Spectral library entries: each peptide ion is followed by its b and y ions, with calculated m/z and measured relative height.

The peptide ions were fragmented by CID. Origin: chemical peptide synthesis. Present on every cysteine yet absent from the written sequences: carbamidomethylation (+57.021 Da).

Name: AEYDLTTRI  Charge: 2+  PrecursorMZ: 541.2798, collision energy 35
201.0870,17 = b2
288.2030,5 = y2
364.1503,8 = b3
389.2507,10 = y3
441.2400,19 = y7(2+)
475.7325,100 = b8(2+)
479.1772,6 = b4
490.2984,25 = y4
505.7613,11 = y8(2+)
592.2613,13 = b5
603.3824,8 = y5
693.3090,6 = b6
718.4094,11 = y6
794.3567,2 = b7
881.4727,29 = y7
950.4578,19 = b8

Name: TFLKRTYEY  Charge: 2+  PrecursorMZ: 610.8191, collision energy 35
182.0812,4 = y1
249.1234,45 = b2
311.1237,3 = y2
362.2074,10 = b3
430.2191,5 = y6(2+)
455.7609,9 = b7(2+)
474.1871,3 = y3
486.7611,100 = y7(2+)
490.3024,2 = b4
520.2822,85 = b8(2+)
560.2953,35 = y8(2+)
575.2347,3 = y4
646.4035,11 = b5
731.3359,43 = y5
747.4512,10 = b6
859.4308,61 = y6
910.5145,24 = b7
972.5149,71 = y7
1039.5571,8 = b8

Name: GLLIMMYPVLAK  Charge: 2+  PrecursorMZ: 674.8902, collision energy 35
218.1499,4 = y2
284.1969,26 = b3
331.2340,4 = y3
397.2809,26 = b4
430.3024,2 = y4
476.7534,4 = y8(2+)
527.3552,36 = y5
528.3214,39 = b5
533.2954,4 = y9(2+)
589.8374,19 = y10(2+)
646.3795,16 = y11(2+)
659.3619,51 = b6
690.4185,73 = y6
821.4590,64 = y7
822.4252,51 = b7
919.4780,1 = b8
952.4995,100 = y8
1018.5464,7 = b9
1065.5835,28 = y9
1131.6305,15 = b10
1178.6676,3 = y10
1202.6676,6 = b11

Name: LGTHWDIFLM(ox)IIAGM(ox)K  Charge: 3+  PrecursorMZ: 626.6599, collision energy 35
211.6070,2 = y4(2+)
272.1605,4 = b3
294.1482,4 = y2
324.6911,7 = y6(2+)
351.1697,47 = y3
355.6665,13 = b6(2+)
398.2088,33 = y7(2+)
409.2194,2 = b4
412.2085,4 = b7(2+)
422.2068,80 = y4
454.7508,33 = y8(2+)
485.7427,31 = b8(2+)
528.2850,38 = y9(2+)
535.2908,84 = y5
542.2847,49 = b9(2+)
584.8271,7 = y10(2+)
595.2987,16 = b5
615.8024,69 = b10(2+)
642.3405,2 = y11(2+)
648.3749,69 = y6
672.3445,100 = b11(2+)
710.3256,4 = b6
728.8865,89 = b12(2+)
735.3802,4 = y12(2+)
764.4050,82 = b13(2+)
792.9158,13 = b14(2+)
795.4103,56 = y7
823.4097,22 = b7
866.4335,44 = b15(2+)
882.9442,4 = y15(2+)
908.4944,13 = y8
970.4781,33 = b8
1083.5621,16 = b9
1230.5975,7 = b10

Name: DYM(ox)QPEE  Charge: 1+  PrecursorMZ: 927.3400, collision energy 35
374.1558,33 = y3
426.1329,30 = b3
502.2144,23 = y4
554.1915,100 = b4
649.2498,29 = y5
651.2443,8 = b5
780.2869,42 = b6
812.3131,6 = y6

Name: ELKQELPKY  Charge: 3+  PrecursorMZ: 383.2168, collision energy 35
182.0812,2 = y1
204.1181,6 = y3(2+)
260.6601,1 = y4(2+)
310.1761,3 = y2
325.1814,2 = y5(2+)
371.2289,16 = b3
407.2289,100 = y3
453.2582,1 = y7(2+)
483.7846,2 = b8(2+)
520.3130,4 = y4

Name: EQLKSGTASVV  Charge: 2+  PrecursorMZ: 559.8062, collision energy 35
217.1547,29 = y2
258.1085,19 = b2
304.1867,29 = y3
322.1741,33 = b6(2+)
371.1925,19 = b3
375.2238,14 = y4
451.7325,29 = b9(2+)
476.2715,10 = y5
499.2875,5 = b4
501.2667,100 = b10(2+)
533.2930,19 = y6
620.3250,57 = y7
744.3887,10 = b7
748.4199,62 = y8
815.4258,14 = b8
861.5040,33 = y9
902.4578,19 = b9

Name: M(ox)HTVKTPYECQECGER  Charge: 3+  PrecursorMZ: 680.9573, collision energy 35
261.1105,2 = y4(2+)
285.1016,25 = b2
304.1616,2 = y2
361.1830,5 = y3
386.1493,6 = b3
389.6610,3 = y6(2+)
469.6764,10 = y7(2+)
485.2177,5 = b4
487.7419,3 = b8(2+)
521.2137,17 = y4
534.1977,3 = y8(2+)
552.2631,8 = b9(2+)
613.3126,3 = b5
615.7293,2 = y9(2+)
632.2784,15 = b10(2+)
650.2562,24 = y5
664.2557,20 = y10(2+)
696.3077,3 = b11(2+)
714.3604,9 = b6
760.8290,11 = b12(2+)
778.3148,25 = y6
828.3613,37 = y13(2+)
840.8444,3 = b13(2+)
878.8851,100 = y14(2+)
933.8764,8 = b15(2+)
938.3455,30 = y7
947.4146,8 = y15(2+)
974.4764,3 = b8
1067.3881,12 = y8
1103.5190,3 = b9
1230.4514,1 = y9
1327.5042,11 = y10
1428.5519,5 = y11

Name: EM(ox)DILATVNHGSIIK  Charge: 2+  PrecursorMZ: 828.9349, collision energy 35
260.1969,3 = y2
373.2809,3 = y3
392.1122,5 = b3
460.3130,11 = y4
505.1963,13 = b4
517.3344,16 = y5
576.8404,11 = y11(2+)
618.2803,8 = b5
633.3824,18 = y12(2+)
654.3933,18 = y6
689.3174,8 = b6
690.8959,18 = y13(2+)
699.3401,3 = b13(2+)
764.4136,11 = y14(2+)
768.4363,50 = y7
790.3651,5 = b7
867.5047,32 = y8
889.4335,3 = b8
968.5524,76 = y9
1039.5895,100 = y10
1140.5354,8 = b10
1152.6736,66 = y11
1197.5569,3 = b11
1265.7576,5 = y12
1284.5889,3 = b12
1380.7845,11 = y13
1397.6730,5 = b13
1510.7570,8 = b14

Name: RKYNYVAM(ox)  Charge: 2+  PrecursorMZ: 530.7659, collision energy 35
166.0532,6 = y1
237.0903,15 = y2
336.1588,1 = y3
412.7243,39 = b6(2+)
448.2667,32 = b3
499.2221,100 = y4
562.3096,2 = b4
725.3729,3 = b5
824.4413,30 = b6
895.4785,16 = b7

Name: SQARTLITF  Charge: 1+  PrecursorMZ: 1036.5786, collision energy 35
380.2180,3 = y3
443.2361,42 = b4
544.2838,21 = b5
594.3497,12 = y5
657.3679,27 = b6
750.4509,15 = y6
770.4519,52 = b7
821.4880,27 = y7
871.4996,100 = b8
949.5466,6 = y8

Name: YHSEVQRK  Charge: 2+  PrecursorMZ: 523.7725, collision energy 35
301.1295,76 = b2
303.2139,4 = y2
373.7114,2 = y6(2+)
388.1616,7 = b3
431.2725,6 = y3
442.2408,29 = y7(2+)
450.7198,24 = b7(2+)
517.2042,3 = b4
530.3409,9 = y4
616.2725,4 = b5
659.3835,18 = y5
744.3311,5 = b6
746.4155,100 = y6
883.4744,1 = y7
900.4323,8 = b7

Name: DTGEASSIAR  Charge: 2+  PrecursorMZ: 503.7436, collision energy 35
175.1190,6 = y1
217.0819,30 = b2
246.1561,20 = y2
274.1034,2 = b3
359.2401,13 = y3
367.1956,4 = y7(2+)
395.7063,9 = y8(2+)
403.1460,48 = b4
446.2722,43 = y4
474.1831,47 = b5
533.3042,79 = y5
561.2151,18 = b6
604.3413,100 = y6
648.2471,5 = b7
733.3839,13 = y7
761.3312,9 = b8
790.4053,91 = y8
832.3683,8 = b9